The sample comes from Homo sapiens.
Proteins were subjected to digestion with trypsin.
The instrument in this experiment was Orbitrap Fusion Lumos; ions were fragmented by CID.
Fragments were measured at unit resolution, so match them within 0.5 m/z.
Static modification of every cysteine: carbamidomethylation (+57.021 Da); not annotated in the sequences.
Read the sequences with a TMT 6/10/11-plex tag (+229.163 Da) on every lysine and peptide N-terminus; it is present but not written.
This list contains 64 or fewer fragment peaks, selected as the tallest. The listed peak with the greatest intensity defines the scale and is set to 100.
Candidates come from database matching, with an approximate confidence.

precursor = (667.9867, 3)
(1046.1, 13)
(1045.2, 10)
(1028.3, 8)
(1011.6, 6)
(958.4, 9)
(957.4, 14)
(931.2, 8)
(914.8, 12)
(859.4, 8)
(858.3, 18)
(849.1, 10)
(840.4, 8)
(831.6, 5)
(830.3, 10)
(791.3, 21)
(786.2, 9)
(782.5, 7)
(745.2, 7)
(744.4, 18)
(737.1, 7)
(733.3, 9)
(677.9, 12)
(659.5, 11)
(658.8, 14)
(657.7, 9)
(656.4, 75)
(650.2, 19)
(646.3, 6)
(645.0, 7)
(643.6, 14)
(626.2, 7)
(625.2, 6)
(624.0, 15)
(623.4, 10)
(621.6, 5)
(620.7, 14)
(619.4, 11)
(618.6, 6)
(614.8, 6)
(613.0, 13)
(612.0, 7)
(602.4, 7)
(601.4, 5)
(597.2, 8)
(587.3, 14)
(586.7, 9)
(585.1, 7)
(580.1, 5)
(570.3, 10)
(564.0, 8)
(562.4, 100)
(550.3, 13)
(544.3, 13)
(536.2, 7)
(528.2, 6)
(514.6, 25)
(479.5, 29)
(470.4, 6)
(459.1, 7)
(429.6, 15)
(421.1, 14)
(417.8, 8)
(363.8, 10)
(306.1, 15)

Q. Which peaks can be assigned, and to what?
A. y2 (306.1), y3 (421.1), y4 (550.3), y6 (830.3), y7 (931.2), y15^2+ (858.3), b4 (544.3), b6 (744.4), b8 (957.4), b8^2+ (479.5), b9^2+ (536.2), b10^2+ (587.3), b13^2+ (791.3), b14^2+ (849.1), y5-NH3 (646.3), y8-NH3 (1028.3), b8-H2O^2+ (470.4), b13-H2O^2+ (782.5), b12-H3PO4^2+ or y11-NH3^2+ (677.9), b6 M+1 (745.2), b8 M+1 (958.4)

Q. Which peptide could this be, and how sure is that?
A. {"GASVSINVNTS[Phospho]LEDMR": 0.85, "GASVSINVNT[Phospho]SLEDMR": 0.15}
Too few site-determining ions to place the modification firmly.

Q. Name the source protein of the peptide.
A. Solute carrier family 26 member 6 (SLC26A6, Q9BXS9), residues 606 to 621.

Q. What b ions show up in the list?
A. b4, b6, b8, b9, b10, b13 and b14.

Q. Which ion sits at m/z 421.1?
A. The peak at m/z 421.1 belongs to y3, i.e. the last 3 residues (DMR), charge 1+.